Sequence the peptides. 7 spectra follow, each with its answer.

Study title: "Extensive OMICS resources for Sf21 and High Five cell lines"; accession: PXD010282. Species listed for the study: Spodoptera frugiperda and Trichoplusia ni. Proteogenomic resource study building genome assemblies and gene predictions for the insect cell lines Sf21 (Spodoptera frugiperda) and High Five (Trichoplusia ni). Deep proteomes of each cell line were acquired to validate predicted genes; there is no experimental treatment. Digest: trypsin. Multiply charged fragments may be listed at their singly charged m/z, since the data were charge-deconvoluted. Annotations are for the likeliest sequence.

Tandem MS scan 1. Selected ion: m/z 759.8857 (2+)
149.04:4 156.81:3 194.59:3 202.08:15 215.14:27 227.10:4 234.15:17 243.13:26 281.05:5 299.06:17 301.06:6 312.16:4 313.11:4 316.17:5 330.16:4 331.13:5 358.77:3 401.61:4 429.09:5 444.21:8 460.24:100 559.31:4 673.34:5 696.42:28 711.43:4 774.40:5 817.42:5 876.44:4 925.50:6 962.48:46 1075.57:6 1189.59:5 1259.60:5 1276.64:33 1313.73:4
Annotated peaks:
y2	234.15
y4	460.24
y5	559.31
y6	673.34
y7	774.40
y9	962.48
y10	1075.57
y11	1189.59
y12	1276.64
b2	243.13
b3	330.16
b4	444.21
y12-NH3	1259.60
b3-H2O	312.16
a2	215.14
int(SN)	202.08
int(PE)	227.10
Rank 1: IESNLSTTNVPESK [0.99]
Matched intensity: 73%
Bonds covered: 9 of 13
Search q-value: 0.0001
Protein: Uncharacterized protein LOC113496067 (LOC113496067, A0A7E5VRR3)
Position in protein: 598-611
Protein's organism: Trichoplusia ni

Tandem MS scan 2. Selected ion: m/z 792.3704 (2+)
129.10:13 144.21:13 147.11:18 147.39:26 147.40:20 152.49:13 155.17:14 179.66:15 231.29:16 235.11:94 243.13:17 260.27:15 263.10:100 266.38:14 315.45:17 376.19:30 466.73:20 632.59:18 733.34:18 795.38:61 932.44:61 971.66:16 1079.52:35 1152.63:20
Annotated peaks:
y1	147.11
y8	795.38
y9	932.44
y9^2+	466.73
y10	1079.52
b2	263.10
b3	376.19
y1-H2O	129.10
a2	235.11
int(LE)	243.13
Rank 1: DFLEFHTTNASSSK [0.90]
Matched intensity: 66%
Bonds covered: 6 of 13
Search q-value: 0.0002
Protein: RBR-type E3 ubiquitin transferase (LOC113496927, A0A7E5VUV7)
Position in protein: 471-484
Protein's organism: Trichoplusia ni

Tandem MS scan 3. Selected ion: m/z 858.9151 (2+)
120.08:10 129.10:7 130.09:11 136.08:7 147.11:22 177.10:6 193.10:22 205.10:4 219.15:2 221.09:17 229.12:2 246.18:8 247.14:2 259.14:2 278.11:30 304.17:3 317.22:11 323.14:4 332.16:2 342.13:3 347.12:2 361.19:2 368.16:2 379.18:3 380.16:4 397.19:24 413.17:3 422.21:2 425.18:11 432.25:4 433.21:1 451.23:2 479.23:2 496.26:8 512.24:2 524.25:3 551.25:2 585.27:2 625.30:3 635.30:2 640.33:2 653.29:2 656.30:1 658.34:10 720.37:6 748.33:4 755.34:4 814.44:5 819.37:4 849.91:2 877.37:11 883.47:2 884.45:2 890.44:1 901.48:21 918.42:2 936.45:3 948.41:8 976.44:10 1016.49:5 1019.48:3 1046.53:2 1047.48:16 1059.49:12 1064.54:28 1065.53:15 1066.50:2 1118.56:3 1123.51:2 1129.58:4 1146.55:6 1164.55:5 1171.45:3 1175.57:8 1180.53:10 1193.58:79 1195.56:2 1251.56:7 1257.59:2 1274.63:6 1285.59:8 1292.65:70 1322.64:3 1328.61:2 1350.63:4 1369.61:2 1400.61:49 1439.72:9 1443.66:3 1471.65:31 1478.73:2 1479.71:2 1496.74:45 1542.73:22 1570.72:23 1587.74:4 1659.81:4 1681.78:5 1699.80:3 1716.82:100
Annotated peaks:
y1	147.11
y2	246.18
y3	317.22
y4	432.25
y6	658.34
y7	814.44
y8	901.48
y9	1064.54
y10	1193.58
y11	1292.65
y12	1439.72
y12^2+	720.37
y13	1496.74
y14	1659.81
b2	221.09
b3	278.11
b4	425.18
b5	524.25
b6	653.29
b9	1059.49
b11	1285.59
b12	1400.61
b13	1471.65
b14	1570.72
y1-H2O	129.10
y1-NH3	130.09
y6-H2O	640.33
y8-H2O	883.47
y8-NH3	884.45
y9-H2O	1046.53
y10-H2O	1175.57
y11-H2O	1274.63
y13-H2O	1478.73
y13-NH3	1479.71
a2	193.10
a4	397.19
a5	496.26
a6	625.30
a11	1257.59
a13	1443.66
a14	1542.73
p-H2O^2+	849.91
p	1716.82
int(GF-CO)	177.10
int(GF)	205.10
int(FV-CO)	219.15
int(VE)	229.12
int(FV)	247.14
int(GFV)	304.17
int(PED)	342.13
int(YGF)	368.16
int(PEDA)	413.17
int(GFVE)	433.21
int(PEDAV)	512.24
imm. F	120.08
imm. Y	136.08
Rank 1: GYGFVEYSRPEDAVK [0.99]
Matched intensity: 81%
Bonds covered: 13 of 14
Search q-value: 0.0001

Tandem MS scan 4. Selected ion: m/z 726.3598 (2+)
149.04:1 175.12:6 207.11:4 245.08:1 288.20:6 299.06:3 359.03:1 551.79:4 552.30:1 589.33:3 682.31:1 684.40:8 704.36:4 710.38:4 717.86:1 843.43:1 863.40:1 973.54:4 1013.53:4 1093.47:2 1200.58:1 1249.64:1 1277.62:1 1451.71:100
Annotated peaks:
y1	175.12
y5	589.33
y6	704.36
y8	973.54
y9^2+	551.79
b7	863.40
b9	1093.47
b11	1277.62
y7-NH3	843.43
y10-NH3	1200.58
a2	207.11
p-NH3^2+	717.86
p	1451.71
Rank 1: SFDELRDETIAR [0.99]
Matched intensity: 81%
Bonds covered: 6 of 11
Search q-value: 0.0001
Protein: Clavesin-1-like (LOC113502815, A0A7E5WI09)
Position in protein: 245-256
Protein's organism: Trichoplusia ni

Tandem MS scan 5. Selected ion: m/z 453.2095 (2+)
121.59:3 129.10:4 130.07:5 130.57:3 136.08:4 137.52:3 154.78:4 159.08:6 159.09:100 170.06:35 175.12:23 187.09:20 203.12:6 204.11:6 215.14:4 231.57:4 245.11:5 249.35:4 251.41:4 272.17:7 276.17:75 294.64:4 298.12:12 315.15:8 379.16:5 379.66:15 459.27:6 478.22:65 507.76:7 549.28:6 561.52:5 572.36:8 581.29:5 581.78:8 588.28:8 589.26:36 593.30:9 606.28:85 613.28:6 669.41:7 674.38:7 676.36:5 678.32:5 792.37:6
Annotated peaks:
y1	175.12
y2	276.17
y4	478.22
y5	606.28
y6	792.37
y5-NH3	589.26
y5-H2O^2+	294.64
int(WQ)	315.15
imm. W	159.09
Rank 1: [Acetyl]-AWQSDTR [0.99]
Matched intensity: 62%
Bonds covered: 5 of 6
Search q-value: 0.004
Protein: HECT-type E3 ubiquitin transferase (LOC113502173, A0A7E5WFE4)
Position in protein: 2-8
Protein's organism: Trichoplusia ni

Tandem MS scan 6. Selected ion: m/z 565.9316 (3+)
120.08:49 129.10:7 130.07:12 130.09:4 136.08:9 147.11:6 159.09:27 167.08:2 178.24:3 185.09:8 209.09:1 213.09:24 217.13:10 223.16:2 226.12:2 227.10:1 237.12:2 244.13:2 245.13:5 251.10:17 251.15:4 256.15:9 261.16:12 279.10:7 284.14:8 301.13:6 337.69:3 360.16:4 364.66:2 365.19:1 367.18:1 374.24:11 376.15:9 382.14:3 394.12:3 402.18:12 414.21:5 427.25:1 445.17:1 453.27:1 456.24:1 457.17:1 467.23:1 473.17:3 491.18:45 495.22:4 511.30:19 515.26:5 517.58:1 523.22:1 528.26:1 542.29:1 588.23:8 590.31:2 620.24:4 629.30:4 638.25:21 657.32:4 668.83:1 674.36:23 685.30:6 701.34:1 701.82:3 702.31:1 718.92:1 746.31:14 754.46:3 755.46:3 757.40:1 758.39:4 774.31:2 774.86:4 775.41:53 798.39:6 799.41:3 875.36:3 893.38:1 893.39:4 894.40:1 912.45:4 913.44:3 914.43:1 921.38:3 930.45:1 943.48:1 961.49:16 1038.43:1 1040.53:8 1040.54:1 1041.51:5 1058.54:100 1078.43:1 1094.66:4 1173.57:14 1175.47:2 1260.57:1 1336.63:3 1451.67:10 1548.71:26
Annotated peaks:
y1	147.11
y2	261.16
y3	374.24
y4	511.30
y5	674.36
y5^2+	337.69
y6	775.41
y7	961.49
y8	1058.54
y9	1173.57
y10	1336.63
y10^2+	668.83
y11	1451.67
y12	1548.71
y12^2+	774.86
b2	245.13
b3	360.16
b4	523.22
b5	638.25
b7	921.38
y1-H2O	129.10
y1-NH3	130.09
y2-NH3	244.13
y6-H2O	757.40
y6-NH3	758.39
y7-H2O	943.48
y8-H2O	1040.53
y8-NH3	1041.51
b5-H2O	620.24
a2	217.13
a4	495.22
a7	893.39
int(PD-CO)	185.09
int(PD)	213.09
int(HI-CO)	223.16
int(DY-CO)	251.10
int(HI)	251.15
int(PW-CO)	256.15
int(DY)	279.10
int(PW)	284.14
int(YH)	301.13
int(HIN)	365.19
int(PDY)	376.15
int(DYD)	394.12
int(TYH)	402.18
int(YHI)	414.21
int(PDYD)	491.18
int(TYHI)	515.26
int(YHIN)	528.26
int(PDYDP)	588.23
int(PDYDPW)	774.31
int(PWTYHI)	798.39
imm. F	120.08
imm. Y	136.08
imm. W	159.09
Rank 1: FPDYDPWTYHINK [0.99]
Matched intensity: 86%
Bonds covered: 12 of 12
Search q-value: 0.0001

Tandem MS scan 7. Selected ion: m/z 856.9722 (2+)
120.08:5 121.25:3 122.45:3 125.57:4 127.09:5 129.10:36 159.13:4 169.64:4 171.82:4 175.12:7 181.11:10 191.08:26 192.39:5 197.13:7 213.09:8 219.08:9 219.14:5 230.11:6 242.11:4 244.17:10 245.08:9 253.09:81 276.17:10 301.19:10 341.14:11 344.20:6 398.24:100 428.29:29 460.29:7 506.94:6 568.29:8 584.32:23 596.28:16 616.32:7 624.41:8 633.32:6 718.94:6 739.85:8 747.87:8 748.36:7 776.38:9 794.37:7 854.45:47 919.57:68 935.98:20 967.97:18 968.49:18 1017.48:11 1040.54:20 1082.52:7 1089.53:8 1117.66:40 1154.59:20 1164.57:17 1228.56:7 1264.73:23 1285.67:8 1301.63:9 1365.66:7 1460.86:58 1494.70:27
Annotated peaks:
y4	428.29
y6	624.41
y9	919.57
y9^2+	460.29
y11	1117.66
y12	1264.73
y14	1460.86
b2	253.09
b5	596.28
b7	794.37
b10	1089.53
b12	1285.67
y1-H2O	129.10
b7-H2O	776.38
a5	568.29
int(PVF)	344.20
imm. F	120.08
Rank 1: HDPVFPTPPTPVPALK [0.90]
Matched intensity: 42%
Bonds covered: 6 of 15
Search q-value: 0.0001
Protein: Uncharacterized protein LOC113498982 isoform X1 (LOC113498982, A0A7E5W497)
Position in protein: 103-118
Protein's organism: Trichoplusia ni